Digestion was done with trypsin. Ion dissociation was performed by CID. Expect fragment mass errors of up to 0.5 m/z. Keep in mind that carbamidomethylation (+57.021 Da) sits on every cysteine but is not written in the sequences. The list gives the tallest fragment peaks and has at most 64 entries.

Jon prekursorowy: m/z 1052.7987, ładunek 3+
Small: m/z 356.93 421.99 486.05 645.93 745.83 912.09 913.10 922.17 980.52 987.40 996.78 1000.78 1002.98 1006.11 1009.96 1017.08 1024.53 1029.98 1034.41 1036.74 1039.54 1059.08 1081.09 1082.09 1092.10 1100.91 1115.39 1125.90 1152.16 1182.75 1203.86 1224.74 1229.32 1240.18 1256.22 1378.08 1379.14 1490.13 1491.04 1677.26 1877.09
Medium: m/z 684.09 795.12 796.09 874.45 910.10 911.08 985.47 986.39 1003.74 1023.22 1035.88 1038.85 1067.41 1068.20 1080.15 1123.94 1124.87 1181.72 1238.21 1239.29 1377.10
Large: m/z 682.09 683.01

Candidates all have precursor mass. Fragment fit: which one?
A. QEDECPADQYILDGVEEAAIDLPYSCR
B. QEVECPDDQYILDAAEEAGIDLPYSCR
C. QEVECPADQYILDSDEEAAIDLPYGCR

B
Count of matched b and y ions: 5 for A, 14 for B and 5 for C.

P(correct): 0.99
Explained peaks:
682.09 y5
683.01 y5 isotope
1238.21 b22++
910.10 y7
1123.94 b20++
1067.41 b19++
911.08 y7 isotope
1080.15 y9
795.12 y6
1003.74 b17++
1181.72 b21++
874.45 b15++
1023.22 y8
1038.85 b18++
1256.22 y22++
1081.09 y9 isotope
486.05 b4
421.99 y3
645.93 b5
356.93 b3